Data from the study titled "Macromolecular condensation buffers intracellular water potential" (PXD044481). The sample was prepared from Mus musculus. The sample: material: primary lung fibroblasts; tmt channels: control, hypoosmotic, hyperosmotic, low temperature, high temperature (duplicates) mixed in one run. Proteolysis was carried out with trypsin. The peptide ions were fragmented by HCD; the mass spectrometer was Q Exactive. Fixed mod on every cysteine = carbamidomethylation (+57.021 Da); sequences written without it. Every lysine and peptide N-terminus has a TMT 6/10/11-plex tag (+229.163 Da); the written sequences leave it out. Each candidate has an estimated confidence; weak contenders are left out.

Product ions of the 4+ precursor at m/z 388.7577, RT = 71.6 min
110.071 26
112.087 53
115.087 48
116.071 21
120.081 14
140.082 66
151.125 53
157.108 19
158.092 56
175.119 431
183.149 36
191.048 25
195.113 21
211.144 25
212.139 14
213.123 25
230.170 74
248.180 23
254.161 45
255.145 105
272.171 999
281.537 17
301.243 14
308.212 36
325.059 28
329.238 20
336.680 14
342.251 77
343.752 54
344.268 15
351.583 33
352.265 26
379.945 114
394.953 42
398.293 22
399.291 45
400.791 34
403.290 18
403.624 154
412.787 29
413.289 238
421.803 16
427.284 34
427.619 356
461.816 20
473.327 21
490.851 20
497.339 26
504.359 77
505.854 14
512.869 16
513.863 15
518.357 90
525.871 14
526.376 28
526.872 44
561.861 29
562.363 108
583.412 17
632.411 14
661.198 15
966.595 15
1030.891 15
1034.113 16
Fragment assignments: [(112.087, "imm(R-NH3)"), (157.108, "y1-H2O"), (158.092, "y1-NH3"), (175.119, "y1"), (183.149, "int(PL-CO)"), (211.144, "int(PL)"), (230.170, "cleaved tag"), (254.161, "y2-H2O"), (255.145, "y2-NH3"), (272.171, "y2"), (281.537, "b3+++"), (301.243, "a1"), (329.238, "b1"), (343.752, "b2++"), (351.583, "b5+++"), (413.289, "b3-NH3++"), (421.803, "b3++"), (427.619, "b7+++"), (461.816, "b4-NH3++"), (518.357, "b5-NH3++"), (526.872, "b5++"), (583.412, "b6++"), (632.411, "b7-NH3++")]
Proposed peptide: VKRPLLDPR
ID confidence: almost certain, 98%
Mods: only the fixed ones | Calculated monoisotopic mass: 1551.0026 Da | Precursor error: -0.6 ppm | Share of listed intensity explained: 66% | Bond coverage: 7 of 8 | Neutral mass: 1551.002 Da | Residues whose order the peaks leave open: P4-L5